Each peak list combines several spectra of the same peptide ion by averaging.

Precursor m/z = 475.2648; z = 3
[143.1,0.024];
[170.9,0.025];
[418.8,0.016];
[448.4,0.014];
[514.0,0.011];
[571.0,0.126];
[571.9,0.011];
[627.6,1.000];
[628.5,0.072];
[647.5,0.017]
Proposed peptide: GILNMFQMTIKK
Estimated confidence: 0.90
Competing matches: nothing close
Backbone bonds with an ion: 2 of 11; Source protein: Vitellogenin-2 (VTG2, P02845); Organism: Gallus gallus; Residues whose order the peaks leave open: G1-I2, N4-K12
Marked peaks: 571.0 (y(9)++) | 627.6 (y(10)++) | 170.9 (b(2)) | 143.1 (a(2))

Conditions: This one is from Gallus gallus. Ions fragmented via CID. Fragment m/z values are accurate only to about 0.5.